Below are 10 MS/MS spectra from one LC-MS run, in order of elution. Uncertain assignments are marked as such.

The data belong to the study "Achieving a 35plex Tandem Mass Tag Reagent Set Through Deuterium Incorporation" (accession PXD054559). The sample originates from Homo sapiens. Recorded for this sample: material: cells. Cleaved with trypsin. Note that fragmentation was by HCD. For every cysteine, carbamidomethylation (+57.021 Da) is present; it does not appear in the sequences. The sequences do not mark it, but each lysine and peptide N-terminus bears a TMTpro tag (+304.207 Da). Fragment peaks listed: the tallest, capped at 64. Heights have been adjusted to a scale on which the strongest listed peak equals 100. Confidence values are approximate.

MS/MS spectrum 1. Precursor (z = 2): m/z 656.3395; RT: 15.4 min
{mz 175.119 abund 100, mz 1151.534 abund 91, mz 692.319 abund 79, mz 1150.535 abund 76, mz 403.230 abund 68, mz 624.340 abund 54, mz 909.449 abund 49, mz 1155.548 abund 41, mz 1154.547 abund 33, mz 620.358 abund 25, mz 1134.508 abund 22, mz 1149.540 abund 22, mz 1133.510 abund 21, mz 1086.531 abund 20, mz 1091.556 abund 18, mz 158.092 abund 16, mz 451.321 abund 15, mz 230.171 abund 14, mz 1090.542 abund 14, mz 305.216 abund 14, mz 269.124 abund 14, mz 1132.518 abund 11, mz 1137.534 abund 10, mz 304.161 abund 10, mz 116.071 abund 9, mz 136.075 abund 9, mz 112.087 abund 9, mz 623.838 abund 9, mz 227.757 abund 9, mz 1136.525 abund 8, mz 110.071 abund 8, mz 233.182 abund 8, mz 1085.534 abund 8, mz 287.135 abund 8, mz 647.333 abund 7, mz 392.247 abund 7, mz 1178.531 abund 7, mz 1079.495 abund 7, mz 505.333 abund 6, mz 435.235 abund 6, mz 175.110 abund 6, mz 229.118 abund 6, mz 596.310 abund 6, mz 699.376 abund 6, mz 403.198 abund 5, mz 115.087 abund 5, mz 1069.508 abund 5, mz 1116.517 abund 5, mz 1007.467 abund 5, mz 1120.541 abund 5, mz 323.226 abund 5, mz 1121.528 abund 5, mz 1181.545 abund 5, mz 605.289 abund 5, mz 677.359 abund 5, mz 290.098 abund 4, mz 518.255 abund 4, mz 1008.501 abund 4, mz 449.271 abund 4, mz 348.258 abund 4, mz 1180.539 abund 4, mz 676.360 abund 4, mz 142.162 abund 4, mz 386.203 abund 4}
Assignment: SLDSSDVER (firm)
Share of listed intensity explained: 39%; Specificity: one end was not made by the enzyme
What each peak is: 112.087 (immonium R-17) | 158.092 (y1-17) | 175.119 (y1) | 287.135 (y2-17) | 290.098 (internal-DSS) | 304.161 (y2) | 305.216 (intact tag) | 386.203 (y3-17) | 392.247 (b1) | 403.230 (y3) | 505.333 (b2) | 518.255 (y4) | 605.289 (y5) | 620.358 (b3) | 647.333 (precursor-18^2) | 692.319 (y6) | 909.449 (b6)

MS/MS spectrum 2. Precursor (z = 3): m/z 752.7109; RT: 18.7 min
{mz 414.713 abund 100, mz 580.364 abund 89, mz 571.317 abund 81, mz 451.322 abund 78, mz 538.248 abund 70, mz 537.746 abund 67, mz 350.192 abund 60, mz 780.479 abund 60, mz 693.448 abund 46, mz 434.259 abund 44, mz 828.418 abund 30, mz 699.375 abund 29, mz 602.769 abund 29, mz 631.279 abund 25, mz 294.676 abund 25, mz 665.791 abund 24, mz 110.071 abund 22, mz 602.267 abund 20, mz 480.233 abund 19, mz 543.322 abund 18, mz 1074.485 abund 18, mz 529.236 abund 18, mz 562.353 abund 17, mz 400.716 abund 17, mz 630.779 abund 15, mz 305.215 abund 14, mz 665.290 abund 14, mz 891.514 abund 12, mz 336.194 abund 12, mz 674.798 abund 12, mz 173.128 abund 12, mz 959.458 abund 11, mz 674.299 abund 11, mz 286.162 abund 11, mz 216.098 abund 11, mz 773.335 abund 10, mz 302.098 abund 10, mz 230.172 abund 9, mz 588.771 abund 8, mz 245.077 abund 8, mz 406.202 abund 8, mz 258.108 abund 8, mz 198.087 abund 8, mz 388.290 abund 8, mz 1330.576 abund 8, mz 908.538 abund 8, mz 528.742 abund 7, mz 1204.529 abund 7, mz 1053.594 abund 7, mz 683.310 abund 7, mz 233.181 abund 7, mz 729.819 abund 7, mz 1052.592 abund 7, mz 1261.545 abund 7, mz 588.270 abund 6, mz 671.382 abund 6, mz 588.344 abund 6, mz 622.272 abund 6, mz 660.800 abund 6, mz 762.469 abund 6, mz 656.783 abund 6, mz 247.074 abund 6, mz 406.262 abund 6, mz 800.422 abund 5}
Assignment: EHQEMDEGSQSLEK as its M+1 isotope (firm)
Share of listed intensity explained: 88%
What each peak is: 110.071 (immonium H) | 198.087 (internal-SQ-18) | 216.098 (internal-SQ) | 245.077 (internal-DE) | 247.074 (internal-MD) | 258.108 (internal-QE) | 286.162 (b2^2) | 302.098 (internal-DEG) | 305.215 (intact tag) | 350.192 (b3^2) | 406.202 (b4-17^2) | 406.262 (a1) | 414.713 (b4^2) | 434.259 (b1) | 451.322 (y1) | 480.233 (b5^2) | 528.742 (b6-18^2) | 529.236 (b6-17^2) | 537.746 (b6^2) | 538.248 (b6^2 13C) | 543.322 (a2) | 562.353 (y2-18) | 571.317 (b2) | 580.364 (y2) | 602.267 (b7^2) | 602.769 (b7^2 13C) | 622.272 (b8-17^2) | 630.779 (b8^2) | 631.279 (b8^2 13C) | 665.290 (b9-18^2) | 665.791 (b9-18^2 13C) | 671.382 (a3) | 674.299 (b9^2) | 674.798 (b9^2 13C) | 693.448 (y3) | 699.375 (b3) | 762.469 (y4-18) | 780.479 (y4) | 800.422 (a4) | 828.418 (b4) | 891.514 (y5-17) | 908.538 (y5) | 959.458 (b5) | 1052.592 (y7) | 1053.594 (y7 13C) | 1074.485 (b6)

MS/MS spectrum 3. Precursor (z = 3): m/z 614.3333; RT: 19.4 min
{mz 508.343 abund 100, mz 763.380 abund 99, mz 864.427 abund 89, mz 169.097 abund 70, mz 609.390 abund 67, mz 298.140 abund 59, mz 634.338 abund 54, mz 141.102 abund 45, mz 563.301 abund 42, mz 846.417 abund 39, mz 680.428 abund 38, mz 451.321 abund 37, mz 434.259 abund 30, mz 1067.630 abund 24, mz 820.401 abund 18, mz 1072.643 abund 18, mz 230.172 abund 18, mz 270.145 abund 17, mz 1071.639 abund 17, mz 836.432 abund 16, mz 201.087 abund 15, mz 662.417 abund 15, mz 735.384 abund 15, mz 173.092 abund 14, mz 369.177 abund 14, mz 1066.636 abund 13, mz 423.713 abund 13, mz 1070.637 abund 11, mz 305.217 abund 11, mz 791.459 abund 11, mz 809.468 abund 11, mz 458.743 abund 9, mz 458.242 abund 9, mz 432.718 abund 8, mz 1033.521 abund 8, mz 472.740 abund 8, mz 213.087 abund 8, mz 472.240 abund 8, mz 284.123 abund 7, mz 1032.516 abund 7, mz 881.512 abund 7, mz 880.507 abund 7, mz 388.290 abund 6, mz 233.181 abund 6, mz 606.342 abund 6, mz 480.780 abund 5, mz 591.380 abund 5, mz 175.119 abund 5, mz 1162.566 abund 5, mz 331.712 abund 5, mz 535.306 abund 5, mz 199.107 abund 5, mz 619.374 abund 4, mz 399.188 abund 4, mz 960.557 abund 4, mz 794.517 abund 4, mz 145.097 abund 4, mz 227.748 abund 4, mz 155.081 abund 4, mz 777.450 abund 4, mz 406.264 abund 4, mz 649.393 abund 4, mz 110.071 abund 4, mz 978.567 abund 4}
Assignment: EEAETPAEATGK (firm)
Share of listed intensity explained: 80%
What each peak is: 141.102 (internal-PA-28) | 145.097 (internal-AT-28) | 155.081 (internal-AT-18) | 169.097 (internal-PA) | 173.092 (internal-AT) | 199.107 (internal-TP) | 201.087 (internal-EA) | 270.145 (internal-TPA) | 298.140 (internal-PAE) | 305.217 (intact tag) | 331.712 (y4-18^2) | 369.177 (internal-PAEA) | 399.188 (internal-AETP) | 406.264 (a1) | 434.259 (b1) | 451.321 (y1) | 508.343 (y2) | 535.306 (a2) | 563.301 (b2) | 591.380 (y3-18) | 606.342 (a3) | 609.390 (y3) | 634.338 (b3) | 662.417 (y4-18) | 680.428 (y4) | 735.384 (a4) | 763.380 (b4) | 791.459 (y5-18) | 809.468 (y5) | 836.432 (a5) | 846.417 (b5-18) | 864.427 (b5) | 880.507 (y6) | 881.512 (y6 13C) | 1032.516 (b7) | 1033.521 (b7 13C)

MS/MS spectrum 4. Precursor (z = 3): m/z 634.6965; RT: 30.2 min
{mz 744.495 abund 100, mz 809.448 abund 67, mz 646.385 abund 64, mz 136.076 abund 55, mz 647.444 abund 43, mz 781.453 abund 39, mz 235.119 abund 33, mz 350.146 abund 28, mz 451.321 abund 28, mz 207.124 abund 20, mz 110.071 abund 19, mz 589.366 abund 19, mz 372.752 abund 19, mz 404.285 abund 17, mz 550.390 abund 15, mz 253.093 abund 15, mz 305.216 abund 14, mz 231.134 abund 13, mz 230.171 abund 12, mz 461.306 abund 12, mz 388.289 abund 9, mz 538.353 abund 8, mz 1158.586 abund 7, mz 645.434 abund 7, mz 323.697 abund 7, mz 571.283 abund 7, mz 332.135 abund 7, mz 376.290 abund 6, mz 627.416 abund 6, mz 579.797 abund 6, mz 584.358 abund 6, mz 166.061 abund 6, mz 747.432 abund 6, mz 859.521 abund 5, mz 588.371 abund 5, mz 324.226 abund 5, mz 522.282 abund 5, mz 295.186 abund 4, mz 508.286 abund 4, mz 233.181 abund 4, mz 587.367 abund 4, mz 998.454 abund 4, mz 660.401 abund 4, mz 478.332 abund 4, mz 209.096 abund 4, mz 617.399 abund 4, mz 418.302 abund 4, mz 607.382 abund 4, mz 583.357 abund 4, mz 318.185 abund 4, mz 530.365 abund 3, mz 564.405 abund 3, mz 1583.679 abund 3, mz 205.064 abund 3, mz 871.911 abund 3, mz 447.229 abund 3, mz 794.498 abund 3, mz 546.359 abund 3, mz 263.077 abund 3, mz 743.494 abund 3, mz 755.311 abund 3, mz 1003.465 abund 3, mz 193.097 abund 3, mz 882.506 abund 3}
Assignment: VGQGYPHDPPKV (firm)
Share of listed intensity explained: 75%; Specificity: one end was not made by the enzyme
What each peak is: 110.071 (immonium H) | 136.076 (immonium Y) | 207.124 (internal-PH-28) | 235.119 (internal-PH) | 253.093 (internal-HD) | 305.216 (intact tag) | 324.226 (y3^2) | 350.146 (internal-PHD) | 372.752 (y4^2) | 376.290 (a1) | 404.285 (b1) | 461.306 (b2) | 522.282 (b7^2) | 530.365 (internal-PK) | 550.390 (y2) | 571.283 (b8-17^2) | 579.797 (b8^2) | 589.366 (b3) | 627.416 (internal-PPK) | 646.385 (b4) | 647.444 (y3) | 744.495 (y4) | 781.453 (a5) | 809.448 (b5) | 859.521 (y5) | 1158.586 (b8)

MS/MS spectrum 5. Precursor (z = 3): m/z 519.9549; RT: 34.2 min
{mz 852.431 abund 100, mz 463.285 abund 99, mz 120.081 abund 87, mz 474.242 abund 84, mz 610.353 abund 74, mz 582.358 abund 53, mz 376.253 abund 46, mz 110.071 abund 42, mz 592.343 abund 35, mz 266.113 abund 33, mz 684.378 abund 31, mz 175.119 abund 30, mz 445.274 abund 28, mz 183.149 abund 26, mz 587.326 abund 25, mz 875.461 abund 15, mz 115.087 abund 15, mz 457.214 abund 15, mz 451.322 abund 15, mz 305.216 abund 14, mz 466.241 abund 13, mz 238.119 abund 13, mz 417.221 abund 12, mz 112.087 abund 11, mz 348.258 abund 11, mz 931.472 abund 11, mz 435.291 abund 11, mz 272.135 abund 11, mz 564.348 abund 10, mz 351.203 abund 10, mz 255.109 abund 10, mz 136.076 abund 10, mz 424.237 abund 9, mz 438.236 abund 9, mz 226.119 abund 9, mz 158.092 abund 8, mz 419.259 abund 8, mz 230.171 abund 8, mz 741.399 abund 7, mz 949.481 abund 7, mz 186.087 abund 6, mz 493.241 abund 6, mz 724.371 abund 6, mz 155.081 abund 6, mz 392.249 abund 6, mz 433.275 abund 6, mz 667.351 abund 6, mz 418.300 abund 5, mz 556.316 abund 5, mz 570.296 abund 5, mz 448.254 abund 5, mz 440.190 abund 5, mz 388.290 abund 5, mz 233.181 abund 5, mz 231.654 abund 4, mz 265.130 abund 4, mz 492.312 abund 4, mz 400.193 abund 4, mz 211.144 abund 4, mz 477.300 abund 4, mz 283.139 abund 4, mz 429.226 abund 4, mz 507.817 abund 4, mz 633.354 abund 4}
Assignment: unassigned

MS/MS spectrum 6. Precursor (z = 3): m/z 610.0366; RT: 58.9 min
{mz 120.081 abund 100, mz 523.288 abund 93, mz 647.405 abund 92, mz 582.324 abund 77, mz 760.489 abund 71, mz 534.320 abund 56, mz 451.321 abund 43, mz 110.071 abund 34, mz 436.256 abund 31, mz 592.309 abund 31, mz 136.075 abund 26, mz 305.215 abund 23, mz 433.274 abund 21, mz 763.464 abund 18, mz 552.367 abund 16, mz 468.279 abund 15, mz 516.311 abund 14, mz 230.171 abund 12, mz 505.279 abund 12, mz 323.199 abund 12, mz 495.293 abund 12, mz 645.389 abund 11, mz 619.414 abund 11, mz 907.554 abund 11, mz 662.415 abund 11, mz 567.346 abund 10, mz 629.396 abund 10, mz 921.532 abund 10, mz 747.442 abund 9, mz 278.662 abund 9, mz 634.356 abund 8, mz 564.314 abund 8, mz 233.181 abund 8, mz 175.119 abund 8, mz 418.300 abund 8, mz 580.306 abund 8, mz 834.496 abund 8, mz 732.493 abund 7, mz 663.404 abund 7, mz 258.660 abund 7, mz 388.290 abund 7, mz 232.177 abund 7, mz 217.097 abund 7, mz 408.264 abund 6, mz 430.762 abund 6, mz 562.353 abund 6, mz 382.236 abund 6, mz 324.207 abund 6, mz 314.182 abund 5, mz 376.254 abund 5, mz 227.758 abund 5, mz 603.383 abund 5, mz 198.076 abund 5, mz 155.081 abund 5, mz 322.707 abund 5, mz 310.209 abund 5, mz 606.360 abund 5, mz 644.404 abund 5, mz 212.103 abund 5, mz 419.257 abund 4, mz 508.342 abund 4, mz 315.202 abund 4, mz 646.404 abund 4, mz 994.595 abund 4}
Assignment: QTLLFSAT(-18.01)QTK (tentative) / QTLLFSATQT(-18.01)K (speculative)
What each peak is for the leading candidate: 120.081 (immonium F) | 155.081 (internal-AT(-18.01)) | 212.103 (internal-T(-18.01)Q) | 305.215 (intact tag) | 382.236 (y4^2) | 433.274 (b1) | 451.321 (y1) | 516.311 (b2-18) | 534.320 (b2) | 552.367 (y2) | 619.414 (a3) | 629.396 (b3-18) | 647.405 (b3) | 662.415 (y3-18) | 663.404 (y3-17) | 732.493 (a4) | 760.489 (b4) | 763.464 (y4) | 834.496 (y5) | 907.554 (b5) | 921.532 (y6) | 994.595 (b6)

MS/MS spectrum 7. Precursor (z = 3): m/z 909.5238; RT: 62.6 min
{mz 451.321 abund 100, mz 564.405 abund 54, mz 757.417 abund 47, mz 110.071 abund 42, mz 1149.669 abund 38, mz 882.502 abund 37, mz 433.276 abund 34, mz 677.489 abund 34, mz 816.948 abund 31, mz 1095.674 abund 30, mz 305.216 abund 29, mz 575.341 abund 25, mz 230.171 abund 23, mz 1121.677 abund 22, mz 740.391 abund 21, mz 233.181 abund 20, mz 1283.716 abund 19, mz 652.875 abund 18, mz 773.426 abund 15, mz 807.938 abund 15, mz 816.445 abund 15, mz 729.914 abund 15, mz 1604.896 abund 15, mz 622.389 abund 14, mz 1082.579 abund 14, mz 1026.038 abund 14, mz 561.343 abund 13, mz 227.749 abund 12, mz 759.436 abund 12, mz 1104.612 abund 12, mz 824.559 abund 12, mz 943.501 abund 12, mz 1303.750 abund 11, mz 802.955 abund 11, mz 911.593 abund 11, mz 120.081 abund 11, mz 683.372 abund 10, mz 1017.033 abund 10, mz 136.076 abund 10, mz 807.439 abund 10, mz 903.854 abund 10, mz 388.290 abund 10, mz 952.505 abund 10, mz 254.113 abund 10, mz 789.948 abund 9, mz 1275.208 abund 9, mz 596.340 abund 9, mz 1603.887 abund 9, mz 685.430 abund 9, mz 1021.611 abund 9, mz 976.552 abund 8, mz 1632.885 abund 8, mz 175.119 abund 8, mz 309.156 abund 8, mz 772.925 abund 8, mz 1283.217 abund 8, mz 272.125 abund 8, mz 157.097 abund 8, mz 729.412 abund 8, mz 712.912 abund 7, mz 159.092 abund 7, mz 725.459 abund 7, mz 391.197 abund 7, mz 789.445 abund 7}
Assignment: QLR(+28.03)YQQPGPGSSPSSFLLK (tentative)
What each peak is: 120.081 (immonium F) | 136.076 (immonium Y) | 254.113 (internal-SSP-18) | 272.125 (internal-SSP) | 305.216 (intact tag) | 309.156 (internal-PGPG) | 433.276 (b1) | 451.321 (y1) | 564.405 (y2) | 575.341 (b6^2) | 677.489 (y3) | 729.412 (b10^2) | 772.925 (b11^2) | 789.445 (y13^2) | 789.948 (y13^2 13C) | 807.439 (b12-18^2) | 807.938 (b12-17^2) | 816.445 (b12^2) | 824.559 (y4) | 903.854 (precursor-17^3) | 911.593 (y5) | 943.501 (b15-17^2) | 1017.033 (b16-17^2) | 1021.611 (b5) | 1082.579 (y17-17^2) | 1095.674 (y7) | 1121.677 (a6) | 1149.669 (b6) | 1303.750 (b8)

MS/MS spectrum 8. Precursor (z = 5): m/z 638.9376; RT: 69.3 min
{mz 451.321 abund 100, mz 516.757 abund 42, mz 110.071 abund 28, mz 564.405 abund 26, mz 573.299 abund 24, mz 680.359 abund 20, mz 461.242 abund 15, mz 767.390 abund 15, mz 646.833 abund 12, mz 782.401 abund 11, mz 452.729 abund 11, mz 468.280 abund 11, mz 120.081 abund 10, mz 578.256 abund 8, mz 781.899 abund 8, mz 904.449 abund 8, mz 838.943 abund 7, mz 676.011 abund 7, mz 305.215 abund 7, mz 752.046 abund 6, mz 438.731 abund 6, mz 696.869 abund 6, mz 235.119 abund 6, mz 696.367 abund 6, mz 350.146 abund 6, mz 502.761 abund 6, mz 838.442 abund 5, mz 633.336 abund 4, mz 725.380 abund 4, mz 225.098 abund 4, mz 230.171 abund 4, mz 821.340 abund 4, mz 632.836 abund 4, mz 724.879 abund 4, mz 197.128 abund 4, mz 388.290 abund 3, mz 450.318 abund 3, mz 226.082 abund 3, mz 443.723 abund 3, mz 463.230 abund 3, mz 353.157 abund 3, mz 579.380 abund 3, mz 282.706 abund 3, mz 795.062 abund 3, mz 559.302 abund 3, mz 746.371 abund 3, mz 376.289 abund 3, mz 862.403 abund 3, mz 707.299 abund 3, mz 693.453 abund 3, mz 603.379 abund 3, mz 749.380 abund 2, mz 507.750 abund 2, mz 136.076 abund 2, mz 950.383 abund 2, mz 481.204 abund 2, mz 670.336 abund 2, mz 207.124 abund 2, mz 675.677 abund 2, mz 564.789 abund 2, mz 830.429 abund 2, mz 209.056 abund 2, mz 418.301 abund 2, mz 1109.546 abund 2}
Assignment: YPDSHQLFVGNLPHDIDENELK as its M+2 isotope (good)
Share of listed intensity explained: 82%
What each peak is: 110.071 (immonium H) | 120.081 (immonium F) | 136.076 (immonium Y) | 207.124 (internal-PH-28) | 225.098 (internal-SH) | 235.119 (internal-PH) | 282.706 (y2^2) | 305.215 (intact tag) | 350.146 (internal-PHD) | 353.157 (internal-SHQ) | 443.723 (b5-18^2) | 451.321 (y1) | 452.729 (b5^2) | 463.230 (internal-LPHD) | 468.280 (b1) | 481.204 (internal-HDID) | 507.750 (b6-18^2) | 516.757 (b6^2) | 564.405 (y2) | 564.789 (b7-17^2) | 573.299 (b7^2) | 578.256 (internal-PHDID) | 646.833 (b8^2) | 675.677 (b15^3) | 676.011 (b15^3 13C) | 680.359 (b3) | 693.453 (y3) | 696.367 (b9^2) | 696.869 (b9^2 13C) | 707.299 (internal-PHDIDE) | 724.879 (b10^2) | 725.380 (b10^2 13C) | 749.380 (b4-18) | 767.390 (b4) | 781.899 (b11^2) | 782.401 (b11^2 13C) | 838.442 (b12^2) | 838.943 (b12^2 13C) | 904.449 (b5)

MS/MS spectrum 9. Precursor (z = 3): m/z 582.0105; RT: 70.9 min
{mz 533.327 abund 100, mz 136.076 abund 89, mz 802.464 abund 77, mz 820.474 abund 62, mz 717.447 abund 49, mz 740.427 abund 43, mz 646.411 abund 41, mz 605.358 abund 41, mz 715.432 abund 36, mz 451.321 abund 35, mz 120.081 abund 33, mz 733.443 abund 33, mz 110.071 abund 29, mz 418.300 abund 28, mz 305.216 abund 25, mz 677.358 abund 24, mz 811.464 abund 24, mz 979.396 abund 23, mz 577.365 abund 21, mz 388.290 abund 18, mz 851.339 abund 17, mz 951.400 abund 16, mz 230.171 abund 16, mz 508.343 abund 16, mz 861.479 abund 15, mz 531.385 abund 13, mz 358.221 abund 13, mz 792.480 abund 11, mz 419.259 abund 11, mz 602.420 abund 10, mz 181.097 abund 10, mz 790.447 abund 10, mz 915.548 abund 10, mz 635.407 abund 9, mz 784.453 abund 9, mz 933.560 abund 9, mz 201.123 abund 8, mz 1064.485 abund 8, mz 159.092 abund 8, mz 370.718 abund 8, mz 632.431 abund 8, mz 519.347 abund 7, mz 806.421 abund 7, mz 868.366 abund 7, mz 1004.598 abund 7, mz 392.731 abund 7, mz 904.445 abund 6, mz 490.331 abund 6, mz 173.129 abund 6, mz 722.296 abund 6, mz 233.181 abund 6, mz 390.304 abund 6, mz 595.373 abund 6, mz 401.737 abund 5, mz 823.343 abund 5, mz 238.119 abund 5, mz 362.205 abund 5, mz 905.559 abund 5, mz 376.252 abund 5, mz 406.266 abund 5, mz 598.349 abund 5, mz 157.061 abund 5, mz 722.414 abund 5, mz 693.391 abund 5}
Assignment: LDLSSLAYS(-18.01)GK (good)
Share of listed intensity explained: 60%
What each peak is: 136.076 (immonium Y) | 173.129 (internal-LS-28) | 201.123 (internal-LS) | 305.216 (intact tag) | 362.205 (y4-17^2) | 370.718 (y4^2) | 390.304 (a1) | 418.300 (b1) | 451.321 (y1) | 490.331 (y2-18) | 508.343 (y2) | 533.327 (b2) | 577.365 (y3) | 646.411 (b3) | 715.432 (b4-18) | 722.414 (y4-18) | 733.443 (b4) | 740.427 (y4) | 792.480 (a5) | 802.464 (b5-18) | 811.464 (y5) | 820.474 (b5) | 905.559 (a6) | 915.548 (b6-18) | 933.560 (b6) | 1004.598 (b7)

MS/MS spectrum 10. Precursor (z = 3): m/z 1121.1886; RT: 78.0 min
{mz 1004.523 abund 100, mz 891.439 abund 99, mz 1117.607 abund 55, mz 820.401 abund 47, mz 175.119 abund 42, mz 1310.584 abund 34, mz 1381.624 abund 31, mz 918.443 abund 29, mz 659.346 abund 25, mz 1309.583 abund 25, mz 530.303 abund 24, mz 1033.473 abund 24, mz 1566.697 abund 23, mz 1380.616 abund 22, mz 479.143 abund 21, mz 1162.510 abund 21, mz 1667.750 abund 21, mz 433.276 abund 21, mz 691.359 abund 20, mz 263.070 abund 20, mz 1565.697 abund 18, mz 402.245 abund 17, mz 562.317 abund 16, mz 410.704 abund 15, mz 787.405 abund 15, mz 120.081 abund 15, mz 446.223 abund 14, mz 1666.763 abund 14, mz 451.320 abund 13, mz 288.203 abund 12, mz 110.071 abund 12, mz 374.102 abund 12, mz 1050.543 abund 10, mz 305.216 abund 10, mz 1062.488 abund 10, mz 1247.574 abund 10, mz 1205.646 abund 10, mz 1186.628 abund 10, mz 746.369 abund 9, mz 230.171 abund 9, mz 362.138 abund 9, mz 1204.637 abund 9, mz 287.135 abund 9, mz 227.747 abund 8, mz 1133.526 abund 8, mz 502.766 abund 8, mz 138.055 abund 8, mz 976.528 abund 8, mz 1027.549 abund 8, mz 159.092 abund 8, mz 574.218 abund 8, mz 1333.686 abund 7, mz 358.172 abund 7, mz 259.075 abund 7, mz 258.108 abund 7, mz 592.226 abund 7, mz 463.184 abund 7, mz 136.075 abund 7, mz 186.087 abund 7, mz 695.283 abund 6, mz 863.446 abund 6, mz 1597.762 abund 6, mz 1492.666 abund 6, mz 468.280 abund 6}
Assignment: QEEEALLSEM(+15.99)DVTGQAFEDMQEQNIR as its M+1 isotope (good)
Share of listed intensity explained: 78%
What each peak is: 120.081 (immonium F) | 175.119 (y1) | 186.087 (internal-GQ) | 258.108 (internal-QE) | 263.070 (internal-M(+15.99)D) | 287.135 (internal-TGQ) | 288.203 (y2) | 305.216 (intact tag) | 358.172 (internal-TGQA) | 362.138 (internal-M(+15.99)DV) | 402.245 (y3) | 433.276 (b1) | 463.184 (internal-M(+15.99)DVT) | 479.143 (internal-SEM(+15.99)D) | 530.303 (y4) | 562.317 (b2) | 659.346 (y5) | 691.359 (b3) | 787.405 (y6) | 820.401 (b4) | 863.446 (a5) | 891.439 (b5) | 918.443 (y7) | 976.528 (a6) | 1004.523 (b6) | 1033.473 (y8) | 1117.607 (b7) | 1162.510 (y9) | 1186.628 (b8-18) | 1204.637 (b8) | 1205.646 (b8 13C) | 1309.583 (y10) | 1310.584 (y10 13C) | 1333.686 (b9) | 1380.616 (y11) | 1381.624 (y11 13C) | 1565.697 (y13) | 1566.697 (y13 13C)